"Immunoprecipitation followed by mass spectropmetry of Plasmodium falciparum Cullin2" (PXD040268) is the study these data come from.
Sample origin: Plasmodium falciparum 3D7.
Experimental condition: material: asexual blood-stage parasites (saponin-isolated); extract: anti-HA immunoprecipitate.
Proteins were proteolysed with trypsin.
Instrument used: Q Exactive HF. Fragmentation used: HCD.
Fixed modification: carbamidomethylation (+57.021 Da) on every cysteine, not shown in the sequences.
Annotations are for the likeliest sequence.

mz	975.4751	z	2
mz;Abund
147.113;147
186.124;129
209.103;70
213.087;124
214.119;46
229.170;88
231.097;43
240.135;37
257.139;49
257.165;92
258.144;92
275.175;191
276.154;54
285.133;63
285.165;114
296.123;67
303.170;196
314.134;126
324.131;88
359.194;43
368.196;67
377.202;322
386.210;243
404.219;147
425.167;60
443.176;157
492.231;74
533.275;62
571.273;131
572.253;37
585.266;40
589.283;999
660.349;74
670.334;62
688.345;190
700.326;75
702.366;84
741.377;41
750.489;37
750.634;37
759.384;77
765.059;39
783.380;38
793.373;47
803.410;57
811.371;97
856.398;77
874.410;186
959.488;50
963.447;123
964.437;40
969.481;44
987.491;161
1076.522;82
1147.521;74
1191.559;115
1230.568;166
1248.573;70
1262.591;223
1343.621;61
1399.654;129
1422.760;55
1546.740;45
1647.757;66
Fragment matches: 147.113 = y1+ +K | 276.154 = y2+ +E | 377.202 = y3+ +T | 492.231 = y4+ +D | 589.283 = y5+ +P | 702.366 = y6+ +L | 803.410 = y7+ +T | 963.447 = y8+ +C | 1076.522 = y9+ +I | 1191.559 = y10+ +D | 1262.591 = y11+ +A | 1399.654 = y12+ +H | 700.326 = y12++ | 1647.757 = y14+ +TF | 303.170 = b2+ +(+42.01)-LF | 404.219 = b3+ +T | 688.345 = b5+ +FH | 759.384 = b6+ +A | 874.410 = b7+ +D | 987.491 = b8+ +I | 1147.521 = b9+ +C | 1248.573 = b10+ +T | 258.144 = y2-H2O+ | 359.194 = y3-H2O+ | 571.273 = y5-H2O+ | 572.253 = y5-NH3+ | 386.210 = b3-H2O+ | 533.275 = b4-H2O+ | 670.334 = b5-H2O+ | 741.377 = b6-H2O+ | 856.398 = b7-H2O+ | 969.481 = b8-H2O+ | 1230.568 = b10-H2O+ | 275.175 = a2+ | 660.349 = a5+ | 209.103 = int HA | 213.087 = int PD | 231.097 = int TE | 257.139 = int FH-CO | 285.133 = int FH | 296.123 = int PDT-H2O | 314.134 = int PDT | 324.131 = int HAD | 443.176 = int PDTE
Best candidate: (+42.01)-LFTFHADICTLPDTEK
Confidence: very likely
Modifications: acetylation on the N-terminus
Mass error: +5.9 ppm
Explained intensity: 82%
Source protein: Albumin (ALB, P02769)
Position in protein: 529-544
Taxon: Bos taurus
Neutral mass: 1948.936 Da
Residues the ladder does not order: L1-F2